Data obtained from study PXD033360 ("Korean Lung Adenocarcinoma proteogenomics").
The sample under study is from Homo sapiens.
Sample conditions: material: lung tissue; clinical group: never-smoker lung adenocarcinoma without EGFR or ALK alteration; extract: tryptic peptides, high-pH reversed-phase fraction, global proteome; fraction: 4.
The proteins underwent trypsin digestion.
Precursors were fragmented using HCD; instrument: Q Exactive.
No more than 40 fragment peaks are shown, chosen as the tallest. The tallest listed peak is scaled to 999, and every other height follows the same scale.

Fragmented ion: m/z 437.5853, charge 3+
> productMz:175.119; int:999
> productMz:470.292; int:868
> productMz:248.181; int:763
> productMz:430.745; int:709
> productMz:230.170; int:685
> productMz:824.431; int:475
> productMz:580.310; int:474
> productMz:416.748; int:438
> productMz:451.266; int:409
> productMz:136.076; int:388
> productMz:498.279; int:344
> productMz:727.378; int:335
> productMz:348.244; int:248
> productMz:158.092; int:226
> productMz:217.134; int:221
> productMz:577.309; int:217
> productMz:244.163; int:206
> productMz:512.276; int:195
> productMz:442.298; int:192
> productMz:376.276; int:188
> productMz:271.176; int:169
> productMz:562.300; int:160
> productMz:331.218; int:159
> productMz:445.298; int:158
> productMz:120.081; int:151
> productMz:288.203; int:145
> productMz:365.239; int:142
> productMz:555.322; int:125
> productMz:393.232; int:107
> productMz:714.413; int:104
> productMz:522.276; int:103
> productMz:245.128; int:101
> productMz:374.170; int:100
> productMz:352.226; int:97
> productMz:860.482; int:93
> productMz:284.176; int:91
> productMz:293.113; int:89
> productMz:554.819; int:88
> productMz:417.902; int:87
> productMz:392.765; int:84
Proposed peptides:
  [TMT6plex]-TRPFEYLR (0.99)
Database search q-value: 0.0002
Taxon: Homo sapiens
Neutral mass: 1309.734 Da
Assigned peaks:
mz,ion
120.081,imm. F
136.076,imm. Y
158.092,y1-NH3
175.119,y1
217.134,int(PF-CO)
230.170,tag ion
244.163,b2(2+)
245.128,int(PF)
271.176,y2-NH3
284.176,b3-NH3(2+)
288.203,y2
293.113,int(EY)
331.218,b1
374.170,int(PFE)
430.745,b5(2+)
451.266,y3
470.292,b2-NH3
512.276,b6(2+)
562.300,y4-H2O
580.310,y4
714.413,b4-NH3
727.378,y5
824.431,y6
860.482,b5